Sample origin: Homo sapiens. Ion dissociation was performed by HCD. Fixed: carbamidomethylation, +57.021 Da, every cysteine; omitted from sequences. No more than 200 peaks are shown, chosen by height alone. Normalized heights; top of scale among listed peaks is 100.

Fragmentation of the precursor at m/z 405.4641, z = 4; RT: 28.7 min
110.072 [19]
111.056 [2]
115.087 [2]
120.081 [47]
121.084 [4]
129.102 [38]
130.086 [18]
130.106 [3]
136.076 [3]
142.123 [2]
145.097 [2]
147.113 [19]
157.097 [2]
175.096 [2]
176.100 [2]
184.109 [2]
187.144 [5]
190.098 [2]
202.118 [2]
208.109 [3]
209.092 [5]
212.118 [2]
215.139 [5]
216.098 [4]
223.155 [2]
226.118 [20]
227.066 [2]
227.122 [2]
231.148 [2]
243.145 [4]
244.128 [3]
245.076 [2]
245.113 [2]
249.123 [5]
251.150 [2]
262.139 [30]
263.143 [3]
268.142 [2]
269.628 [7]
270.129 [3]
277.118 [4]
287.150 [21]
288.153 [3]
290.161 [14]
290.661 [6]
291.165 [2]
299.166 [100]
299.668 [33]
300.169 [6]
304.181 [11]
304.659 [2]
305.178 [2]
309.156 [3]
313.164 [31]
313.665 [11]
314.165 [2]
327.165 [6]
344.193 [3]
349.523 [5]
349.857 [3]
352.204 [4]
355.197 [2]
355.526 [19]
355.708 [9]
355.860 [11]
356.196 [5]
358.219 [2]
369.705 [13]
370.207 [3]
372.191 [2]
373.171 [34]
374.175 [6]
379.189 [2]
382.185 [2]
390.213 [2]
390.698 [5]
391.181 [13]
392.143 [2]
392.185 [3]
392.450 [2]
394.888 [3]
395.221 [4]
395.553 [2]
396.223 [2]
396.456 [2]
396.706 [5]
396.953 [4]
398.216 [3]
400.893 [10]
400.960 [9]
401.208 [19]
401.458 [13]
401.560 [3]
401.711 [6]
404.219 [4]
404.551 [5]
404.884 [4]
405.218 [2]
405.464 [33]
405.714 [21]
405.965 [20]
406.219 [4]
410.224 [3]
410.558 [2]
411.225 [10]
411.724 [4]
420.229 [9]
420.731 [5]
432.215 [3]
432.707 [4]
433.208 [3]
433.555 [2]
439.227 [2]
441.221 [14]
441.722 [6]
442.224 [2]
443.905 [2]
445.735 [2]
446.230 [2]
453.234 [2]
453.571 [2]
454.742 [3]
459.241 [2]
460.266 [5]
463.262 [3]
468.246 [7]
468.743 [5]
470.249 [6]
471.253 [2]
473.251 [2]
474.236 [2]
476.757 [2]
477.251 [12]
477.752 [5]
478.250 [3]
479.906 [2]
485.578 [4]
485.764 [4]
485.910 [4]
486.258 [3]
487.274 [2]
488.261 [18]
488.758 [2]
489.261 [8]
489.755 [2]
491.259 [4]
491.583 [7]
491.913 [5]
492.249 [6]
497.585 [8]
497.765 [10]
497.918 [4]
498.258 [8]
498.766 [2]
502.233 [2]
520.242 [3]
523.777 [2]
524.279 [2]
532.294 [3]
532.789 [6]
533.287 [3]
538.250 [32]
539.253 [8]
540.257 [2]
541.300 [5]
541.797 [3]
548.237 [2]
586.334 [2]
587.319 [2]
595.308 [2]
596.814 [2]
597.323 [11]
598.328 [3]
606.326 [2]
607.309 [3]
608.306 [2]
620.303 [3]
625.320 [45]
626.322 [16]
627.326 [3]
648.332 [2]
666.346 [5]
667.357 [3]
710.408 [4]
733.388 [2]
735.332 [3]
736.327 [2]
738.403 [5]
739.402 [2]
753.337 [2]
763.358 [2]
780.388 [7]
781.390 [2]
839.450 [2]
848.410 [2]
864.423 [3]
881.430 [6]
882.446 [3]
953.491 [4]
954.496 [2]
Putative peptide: FRPSHLTNKFEDK
Assignment confidence: near certain
Modified residues: none; Calculated mass: 1617.8263 Da; Error: +0.6 ppm; Explained intensity: 65%; Backbone bonds with an ion: 11 of 12; Species: Homo sapiens; Neutral mass: 1617.827 Da
Matched peaks: 147.113 is y1+; 262.139 is y2+; 391.181 is y3+; 538.250 is y4+; 269.628 is y4++; 666.346 is y5+; 780.388 is y6+; 390.698 is y6++; 881.430 is y7+; 441.221 is y7++; 497.765 is y8++; 439.227 is y11+++; 491.259 is y12+++; 488.261 is b4+; 625.320 is b5+; 313.164 is b5++; 738.403 is b6+; 369.705 is b6++; 839.450 is b7+; 420.229 is b7++; 953.491 is b8+; 477.251 is b8++; 541.300 is b9++; 410.224 is b10+++; 453.234 is b11+++; 491.583 is b12+++; 129.102 is y1-H2O+; 130.086 is y1-NH3+; 244.128 is y2-H2O+; 245.113 is y2-NH3+; 373.171 is y3-H2O+; 520.242 is y4-H2O+; 648.332 is y5-H2O+; 763.358 is y6-NH3+; 382.185 is y6-NH3++; 432.215 is y7-H2O++; 432.707 is y7-NH3++; 287.150 is b2-NH3+; 470.249 is b4-H2O+; 607.309 is b5-H2O+; 411.225 is b7-H2O++; 468.246 is b8-H2O++; 532.294 is b9-H2O++; 532.789 is b9-NH3++; 460.266 is a4+; 597.323 is a5+; 710.408 is a6+; 400.960 is p-H2O++++; 401.208 is p-NH3++++; 405.464 is p++++; 187.144 is internal LT-CO; 215.139 is internal LT; 216.098 is internal TN; 223.155 is internal HL-CO; 227.066 is internal ED-H2O; 243.145 is internal NK; 245.076 is internal ED; 249.123 is internal FE-CO; 251.150 is internal HL; 277.118 is internal FE; 344.193 is internal TNK; 390.213 is internal NKF; 392.143 is internal FED; 478.250 is internal RPSH; 110.072 is H immonium; 120.081 is F immonium; 121.084 is F immonium 13C; 130.106 is y1-H2O+ 13C; 263.143 is y2+ 13C; 270.129 is y4++ 13C; 288.153 is b2-NH3+ 13C; 313.665 is b5++ 13C; 314.165 is b5++ 13C2; 370.207 is b6++ 13C; 374.175 is y3-H2O+ 13C; 392.185 is y3+ 13C; 401.458 is p-NH3++++ 13C; 401.711 is p-NH3++++ 13C2; 405.714 is p++++ 13C; 405.965 is p++++ 13C2; 406.219 is p++++ 13C3; 410.558 is b10+++ 13C; 411.724 is b7-H2O++ 13C; 420.731 is b7++ 13C; 433.208 is y7-NH3++ 13C; 441.722 is y7++ 13C; 442.224 is y7++ 13C2; 453.571 is b11+++ 13C; 468.743 is b8-H2O++ 13C; 471.253 is b4-H2O+ 13C; 477.752 is b8++ 13C; 489.261 is b4+ 13C; 491.913 is b12+++ 13C; 492.249 is b12+++ 13C2; 533.287 is b9-NH3++ 13C; 539.253 is y4+ 13C; 540.257 is y4+ 13C2; 541.797 is b9++ 13C; 598.328 is a5+ 13C; 626.322 is b5+ 13C; 627.326 is b5+ 13C2; 739.402 is b6+ 13C; 781.390 is y6+ 13C; 954.496 is b8+ 13C